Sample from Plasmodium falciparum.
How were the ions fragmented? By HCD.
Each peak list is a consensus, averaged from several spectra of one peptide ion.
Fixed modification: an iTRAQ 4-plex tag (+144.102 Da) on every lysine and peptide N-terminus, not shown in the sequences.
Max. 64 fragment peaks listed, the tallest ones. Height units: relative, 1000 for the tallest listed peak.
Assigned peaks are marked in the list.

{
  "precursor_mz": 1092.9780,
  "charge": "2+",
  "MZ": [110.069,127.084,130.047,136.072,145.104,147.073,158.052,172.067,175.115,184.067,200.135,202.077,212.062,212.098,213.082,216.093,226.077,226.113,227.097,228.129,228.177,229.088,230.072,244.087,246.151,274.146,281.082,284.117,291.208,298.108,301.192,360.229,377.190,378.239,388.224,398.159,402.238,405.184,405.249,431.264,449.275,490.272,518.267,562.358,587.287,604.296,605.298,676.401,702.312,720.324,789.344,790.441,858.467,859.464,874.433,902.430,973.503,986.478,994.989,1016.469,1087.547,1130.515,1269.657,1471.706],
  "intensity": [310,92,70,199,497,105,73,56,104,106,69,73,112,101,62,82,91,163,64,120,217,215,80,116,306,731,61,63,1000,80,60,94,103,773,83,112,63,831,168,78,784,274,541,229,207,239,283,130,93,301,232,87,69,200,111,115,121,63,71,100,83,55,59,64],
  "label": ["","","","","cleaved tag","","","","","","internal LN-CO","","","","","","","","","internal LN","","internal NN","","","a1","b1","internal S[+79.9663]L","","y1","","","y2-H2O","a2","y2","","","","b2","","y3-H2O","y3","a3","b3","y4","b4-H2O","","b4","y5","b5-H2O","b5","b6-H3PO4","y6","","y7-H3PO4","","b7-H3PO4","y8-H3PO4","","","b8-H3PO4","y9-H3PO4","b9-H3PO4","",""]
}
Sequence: EMLSDS[+79.9663]LNNS[+79.9663]NNIASK, near certain, 99%
Modifications: phosphorylation on S6 and phosphorylation on S10 | Elemental formula: C77[13C]6H143N23[15N]2O37P2S | Matched intensity: 71%